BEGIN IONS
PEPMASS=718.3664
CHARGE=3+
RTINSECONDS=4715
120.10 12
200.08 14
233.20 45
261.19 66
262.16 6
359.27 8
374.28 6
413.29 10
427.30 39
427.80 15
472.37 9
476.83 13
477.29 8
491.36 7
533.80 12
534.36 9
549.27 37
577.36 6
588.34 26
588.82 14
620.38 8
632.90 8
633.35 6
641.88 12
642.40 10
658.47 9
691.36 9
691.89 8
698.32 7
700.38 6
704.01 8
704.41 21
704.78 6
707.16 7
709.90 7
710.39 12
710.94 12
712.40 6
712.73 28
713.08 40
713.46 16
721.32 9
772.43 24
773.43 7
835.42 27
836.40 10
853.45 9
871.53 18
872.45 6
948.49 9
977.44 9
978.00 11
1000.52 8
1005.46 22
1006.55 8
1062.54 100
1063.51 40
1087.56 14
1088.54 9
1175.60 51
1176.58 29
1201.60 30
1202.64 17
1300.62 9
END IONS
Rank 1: (+43.01)-RPGQSFHVNSEVNSVLSPR 75%
Precursor neutral mass: 2152.077 Da
Peak assignments: [(427.30, "b7 2+"), (1201.60, "y11"), (712.73, "precursor-H2O 3+"), (835.42, "b7-H2O"), (772.43, "y7"), (871.53, "y8"), (1202.64, "y11 13C"), (200.08, "b1"), (1087.56, "y10"), (476.83, "b8 2+"), (641.88, "b11 2+ or y12-H2O 2+"), (533.80, "b9 2+"), (710.39, "y13-H2O 2+"), (120.10, "imm(F)"), (658.47, "y6"), (472.37, "y4"), (853.45, "b7 or y8-H2O"), (1300.62, "y12"), (977.44, "y18 2+"), (1088.54, "y10 13C"), (691.36, "b12 2+"), (1000.52, "y9"), (632.90, "b11-H2O 2+"), (359.27, "y3"), (773.43, "y7 13C"), (698.32, "b6-H2O"), (577.36, "b10 2+"), (872.45, "y8 13C")]

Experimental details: Sample from Homo sapiens. Protein cleavage by trypsin. Fragmentation by HCD; spectra measured on Orbitrap Fusion Lumos. Fragment m/z values are accurate only to about 0.5.